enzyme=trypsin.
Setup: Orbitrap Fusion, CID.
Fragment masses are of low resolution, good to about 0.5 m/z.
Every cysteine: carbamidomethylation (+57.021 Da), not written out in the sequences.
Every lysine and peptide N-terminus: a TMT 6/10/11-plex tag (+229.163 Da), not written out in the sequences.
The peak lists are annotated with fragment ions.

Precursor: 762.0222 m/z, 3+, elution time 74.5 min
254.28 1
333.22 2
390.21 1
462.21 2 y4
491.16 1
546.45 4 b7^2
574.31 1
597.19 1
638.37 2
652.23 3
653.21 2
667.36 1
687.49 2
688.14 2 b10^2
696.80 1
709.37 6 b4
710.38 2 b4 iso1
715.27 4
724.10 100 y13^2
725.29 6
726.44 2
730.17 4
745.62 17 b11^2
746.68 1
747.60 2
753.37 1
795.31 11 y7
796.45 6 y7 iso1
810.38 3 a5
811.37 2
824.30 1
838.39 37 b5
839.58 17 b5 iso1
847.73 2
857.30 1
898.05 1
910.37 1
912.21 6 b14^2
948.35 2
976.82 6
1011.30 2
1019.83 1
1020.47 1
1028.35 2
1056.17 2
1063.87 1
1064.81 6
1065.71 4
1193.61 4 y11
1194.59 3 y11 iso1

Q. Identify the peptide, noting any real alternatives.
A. CTFAEPRPGEDGFEESAR (prob. 0.99)

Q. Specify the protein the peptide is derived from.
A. RRM domain-containing protein (PAPYR_3030, A0ABQ8UNL8), residues 350 to 367.

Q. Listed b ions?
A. b4, b5, b7, b10, b11 and b14.

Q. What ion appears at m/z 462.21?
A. The peak at m/z 462.21 comes from y4, that is, the last 4 residues (ESAR), charge 1+.